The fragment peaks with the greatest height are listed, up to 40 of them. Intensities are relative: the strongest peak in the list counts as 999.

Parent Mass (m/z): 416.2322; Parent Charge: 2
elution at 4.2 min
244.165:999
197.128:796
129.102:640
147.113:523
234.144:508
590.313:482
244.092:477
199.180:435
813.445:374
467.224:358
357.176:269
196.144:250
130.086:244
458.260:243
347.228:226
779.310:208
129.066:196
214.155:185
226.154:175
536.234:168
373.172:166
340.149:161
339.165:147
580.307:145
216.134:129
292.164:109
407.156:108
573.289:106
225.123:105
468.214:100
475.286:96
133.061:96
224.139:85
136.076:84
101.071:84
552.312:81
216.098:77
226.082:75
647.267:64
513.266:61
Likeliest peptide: QIDQLSK
Probability correct: 99%
PTMs: none; Formula: C35H62N10O13; Intensity explained: 54%; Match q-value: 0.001; Order not shown by the fragments: Q1-I2
Annotated peaks: 147.113 = y1, 234.144 = y2, 347.228 = y3, 475.286 = y4, 590.313 = y5, 357.176 = b3, 129.102 = y1-18, 130.086 = y1-17, 216.134 = y2-18, 458.260 = y4-17, 573.289 = y5-17, 224.139 = b2-18, 225.123 = b2-17, 339.165 = b3-18, 340.149 = b3-17, 467.224 = b4-18, 580.307 = b5-18, 101.071 = a1, 214.155 = a2, 216.098 = internal-DQ-28, 244.092 = internal-DQ

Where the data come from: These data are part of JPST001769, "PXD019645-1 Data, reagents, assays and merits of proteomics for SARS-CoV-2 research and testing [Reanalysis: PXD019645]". Digestion protease: trypsin. Spectra from Orbitrap Fusion Lumos.